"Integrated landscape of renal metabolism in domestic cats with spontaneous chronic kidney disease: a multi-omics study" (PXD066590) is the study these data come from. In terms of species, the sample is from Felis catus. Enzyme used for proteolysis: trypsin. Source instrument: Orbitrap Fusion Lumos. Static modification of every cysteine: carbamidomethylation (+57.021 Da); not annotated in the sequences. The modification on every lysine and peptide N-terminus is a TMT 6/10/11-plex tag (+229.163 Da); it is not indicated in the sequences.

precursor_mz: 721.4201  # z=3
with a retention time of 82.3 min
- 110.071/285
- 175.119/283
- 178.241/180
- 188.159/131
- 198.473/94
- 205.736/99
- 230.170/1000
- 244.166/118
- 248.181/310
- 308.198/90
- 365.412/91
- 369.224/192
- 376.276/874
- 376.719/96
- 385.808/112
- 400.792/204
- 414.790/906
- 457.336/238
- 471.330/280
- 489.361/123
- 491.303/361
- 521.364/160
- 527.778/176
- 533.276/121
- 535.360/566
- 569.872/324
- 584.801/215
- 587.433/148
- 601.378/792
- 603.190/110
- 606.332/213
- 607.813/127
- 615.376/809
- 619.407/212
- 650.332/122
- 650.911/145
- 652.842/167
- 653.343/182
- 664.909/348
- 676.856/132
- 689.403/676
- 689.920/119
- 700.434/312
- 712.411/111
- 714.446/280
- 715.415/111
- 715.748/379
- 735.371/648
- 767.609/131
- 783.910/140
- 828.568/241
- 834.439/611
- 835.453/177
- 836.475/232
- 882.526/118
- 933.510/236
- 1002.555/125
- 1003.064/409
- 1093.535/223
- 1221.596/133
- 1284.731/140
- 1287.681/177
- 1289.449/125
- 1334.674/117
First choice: KLQIQCVVEDDK
How sure: 99%
Other candidates: none
Modified residues: only the fixed ones
Formula: C86[13C]12H167N20[15N]3O28S
Theoretical neutral mass: 2161.2385 Da
Explained intensity: 51%
Bonds covered: 10 of 11
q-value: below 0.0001
Species: Felis catus
Neutral mass: 2161.238 Da
Order not fixed by the main ion series: L2-Q3
Annotated peaks:
- 376.28: y1
- 491.30: y2
- 606.33: y3
- 735.37: y4
- 834.44: y5
- 933.51: y6
- 1093.54: y7
- 1221.60: y8
- 1334.67: y9
- 587.43: b1
- 828.57: b3
- 414.79: b3^2+
- 471.33: b4^2+
- 535.36: b5^2+
- 615.38: b6^2+
- 664.91: b7^2+
- 714.45: b8^2+
- 836.48: b10^2+
- 715.42: p-H2O^3+
- 715.75: p-NH3^3+
- 230.17: tag ion